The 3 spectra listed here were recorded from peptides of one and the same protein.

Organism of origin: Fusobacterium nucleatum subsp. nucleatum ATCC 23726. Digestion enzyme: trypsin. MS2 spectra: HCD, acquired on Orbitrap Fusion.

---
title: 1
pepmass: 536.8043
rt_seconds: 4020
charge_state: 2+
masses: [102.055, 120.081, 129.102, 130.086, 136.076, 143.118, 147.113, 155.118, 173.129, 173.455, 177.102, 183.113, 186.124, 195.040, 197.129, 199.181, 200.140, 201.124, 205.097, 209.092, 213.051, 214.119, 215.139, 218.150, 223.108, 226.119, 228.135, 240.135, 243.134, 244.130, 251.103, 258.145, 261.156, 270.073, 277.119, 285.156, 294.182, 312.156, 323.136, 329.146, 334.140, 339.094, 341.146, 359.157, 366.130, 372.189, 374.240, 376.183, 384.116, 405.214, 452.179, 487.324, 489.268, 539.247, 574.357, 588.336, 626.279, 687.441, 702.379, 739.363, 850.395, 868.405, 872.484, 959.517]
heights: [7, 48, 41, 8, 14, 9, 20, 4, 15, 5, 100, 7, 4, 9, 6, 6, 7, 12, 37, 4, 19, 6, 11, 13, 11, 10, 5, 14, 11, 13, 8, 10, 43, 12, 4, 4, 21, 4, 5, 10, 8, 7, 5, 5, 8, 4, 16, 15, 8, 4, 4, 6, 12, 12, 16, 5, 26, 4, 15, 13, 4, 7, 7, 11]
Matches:
1. LSGINVDINK (firm, 99%)
Peak labels:
- 129.102: y1-18
- 130.086: y1-17
- 147.113: y1
- 173.129: a2
- 183.113: b2-18
- 201.124: b2
- 240.135: b3-18
- 244.130: y2-17
- 258.145: b3
- 261.156: y2
- 285.156: int GIN
- 329.146: int NVD
- 372.189: int SGIN
- 374.240: y3
- 489.268: y4
- 588.336: y5
- 702.379: y6
- 872.484: y8
- 959.517: y9
Likely interfering peptide: GFELSYDNK/2 at m/z 536.75, with b2 205.097, b3 334.140, y3 376.183, y4 539.247, y5 626.279, y6 739.363, y7 868.405

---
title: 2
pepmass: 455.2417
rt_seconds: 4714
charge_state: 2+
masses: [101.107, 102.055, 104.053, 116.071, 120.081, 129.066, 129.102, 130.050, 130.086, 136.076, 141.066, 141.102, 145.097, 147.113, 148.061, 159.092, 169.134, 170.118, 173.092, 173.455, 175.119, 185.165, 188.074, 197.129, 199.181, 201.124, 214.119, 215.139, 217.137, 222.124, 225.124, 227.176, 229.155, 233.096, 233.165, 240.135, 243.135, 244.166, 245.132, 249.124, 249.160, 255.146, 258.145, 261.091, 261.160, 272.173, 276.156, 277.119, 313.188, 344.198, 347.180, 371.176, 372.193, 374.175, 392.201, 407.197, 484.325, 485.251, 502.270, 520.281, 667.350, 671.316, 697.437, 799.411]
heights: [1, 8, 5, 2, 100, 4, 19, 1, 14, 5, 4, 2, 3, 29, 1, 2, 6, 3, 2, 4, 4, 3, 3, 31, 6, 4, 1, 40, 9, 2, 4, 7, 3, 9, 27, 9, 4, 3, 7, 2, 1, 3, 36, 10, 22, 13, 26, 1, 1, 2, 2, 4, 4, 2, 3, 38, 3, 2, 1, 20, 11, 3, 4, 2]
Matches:
1. ELFLMEK (firm, 99%)
Peak labels:
- 101.107: K immonium
- 102.055: a1
- 104.053: M immonium
- 120.081: F immonium
- 129.102: y1-18
- 130.086: y1-17
- 147.113: y1
- 215.139: a2
- 217.137: int LM-28
- 225.124: b2-18
- 233.096: int ME-28
- 233.165: int LF-28
- 243.135: b2
- 245.132: int LM
- 258.145: y2-18
- 261.091: int ME
- 261.160: int LF
- 276.156: y2
- 372.193: b3-18
- 374.175: int LME
- 392.201: int FLM
- 407.197: y3
- 502.270: y4-18
- 520.281: y4
- 667.350: y5

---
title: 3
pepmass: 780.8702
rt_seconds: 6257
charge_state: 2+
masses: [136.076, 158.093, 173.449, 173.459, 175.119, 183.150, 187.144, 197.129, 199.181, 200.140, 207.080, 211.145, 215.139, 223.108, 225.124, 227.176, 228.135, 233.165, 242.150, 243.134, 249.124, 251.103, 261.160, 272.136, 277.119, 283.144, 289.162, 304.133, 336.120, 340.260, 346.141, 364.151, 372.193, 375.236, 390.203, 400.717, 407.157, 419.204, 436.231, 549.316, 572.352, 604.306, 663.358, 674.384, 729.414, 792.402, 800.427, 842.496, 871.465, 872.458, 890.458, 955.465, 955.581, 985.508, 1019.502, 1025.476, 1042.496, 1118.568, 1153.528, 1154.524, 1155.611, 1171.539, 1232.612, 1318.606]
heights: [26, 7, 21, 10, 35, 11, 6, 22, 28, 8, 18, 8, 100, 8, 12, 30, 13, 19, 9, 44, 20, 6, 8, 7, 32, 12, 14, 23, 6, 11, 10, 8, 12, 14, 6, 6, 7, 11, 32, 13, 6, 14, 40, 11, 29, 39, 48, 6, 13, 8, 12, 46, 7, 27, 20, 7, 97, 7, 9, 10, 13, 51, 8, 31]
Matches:
1. ELFESYENIFNR (firm, 99%)
Peak labels:
- 136.076: Y immonium
- 158.093: y1-17
- 175.119: y1
- 200.140: int NI-28
- 215.139: a2
- 223.108: int SY-28
- 225.124: b2-18
- 228.135: int NI
- 233.165: int LF-28
- 243.134: b2
- 249.124: int FE-28
- 251.103: int SY
- 261.160: int LF
- 272.136: y2-17
- 277.119: int FE
- 289.162: y2
- 346.141: int FES-18
- 364.151: int FES
- 372.193: b3-18
- 390.203: b3
- 407.157: int YEN
- 419.204: y3-17
- 436.231: y3
- 549.316: y4
- 663.358: y5
- 792.402: y6
- 955.465: y7
- 1025.476: y8-17
- 1042.496: y8
- 1153.528: y9-18
- 1154.524: y9-17
- 1171.539: y9
- 1318.606: y10

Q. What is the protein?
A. Uncharacterized protein (HMPREF0397_1798, D5RF13).

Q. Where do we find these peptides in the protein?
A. ELFESYENIFNR (75-86), ELFLMEK (99-105), LSGINVDINK (118-127).

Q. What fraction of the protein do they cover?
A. 29/364 residues (8%).